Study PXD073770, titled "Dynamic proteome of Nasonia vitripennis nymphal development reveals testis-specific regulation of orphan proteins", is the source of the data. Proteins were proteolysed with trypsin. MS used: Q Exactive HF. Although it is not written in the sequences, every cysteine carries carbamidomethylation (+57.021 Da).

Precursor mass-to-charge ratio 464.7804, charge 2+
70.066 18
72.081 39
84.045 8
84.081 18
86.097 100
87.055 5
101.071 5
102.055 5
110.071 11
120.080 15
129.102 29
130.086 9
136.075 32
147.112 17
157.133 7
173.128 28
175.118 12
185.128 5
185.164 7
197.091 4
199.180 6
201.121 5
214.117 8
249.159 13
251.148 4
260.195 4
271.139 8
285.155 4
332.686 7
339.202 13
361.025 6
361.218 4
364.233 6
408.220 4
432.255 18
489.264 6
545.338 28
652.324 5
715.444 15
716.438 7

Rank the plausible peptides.
VNGLLAVSR
Estimated probability: 99%
Lower-ranked matches: none

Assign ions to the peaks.
  72.081 imm(V)
  86.097 imm(L/I)
  87.055 imm(N)
  157.133 int(LA-CO)
  175.118 y1
  185.128 int(LA)
  197.091 b2-NH3
  214.117 b2
  271.139 b3
  285.155 int(NGL)
  361.218 y3
  432.255 y4
  545.338 y5
  715.444 y7

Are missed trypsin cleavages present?
It has none.

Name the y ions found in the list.
y1, y3, y4, y5 and y7.